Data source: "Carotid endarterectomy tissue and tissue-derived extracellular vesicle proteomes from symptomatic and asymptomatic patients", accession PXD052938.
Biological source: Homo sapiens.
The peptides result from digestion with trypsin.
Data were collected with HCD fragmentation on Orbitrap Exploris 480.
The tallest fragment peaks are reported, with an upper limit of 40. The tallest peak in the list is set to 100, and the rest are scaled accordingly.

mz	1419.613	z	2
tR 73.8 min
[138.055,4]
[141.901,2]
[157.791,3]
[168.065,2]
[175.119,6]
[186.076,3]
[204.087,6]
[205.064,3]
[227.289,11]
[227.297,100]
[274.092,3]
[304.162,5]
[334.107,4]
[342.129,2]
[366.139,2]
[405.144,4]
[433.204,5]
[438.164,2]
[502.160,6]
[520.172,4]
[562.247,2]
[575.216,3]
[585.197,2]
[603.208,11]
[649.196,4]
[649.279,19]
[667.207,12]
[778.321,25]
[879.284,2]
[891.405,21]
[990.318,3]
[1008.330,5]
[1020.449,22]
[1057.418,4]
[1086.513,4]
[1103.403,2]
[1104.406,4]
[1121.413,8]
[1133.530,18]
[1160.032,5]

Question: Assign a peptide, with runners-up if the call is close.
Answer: GM(ox)EADM(ox)PDEINIDELLELESEEER - 99%

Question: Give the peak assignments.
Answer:
175.119: y1
304.162: y2
433.204: y3
562.247: y4
649.279: y5
778.321: y6
891.405: y7
1020.449: y8
1133.530: y9
1086.513: y18^2
1160.032: y19^2
205.064: b2
334.107: b3
405.144: b4
520.172: b5
667.207: b6
879.284: b8
1008.330: b9
1121.413: b10
502.160: b5-H2O
603.208: b6-CH4SO
649.196: b6-H2O
990.318: b9-H2O
1057.418: b10-CH4SO
1103.403: b10-H2O
342.129: PDE internal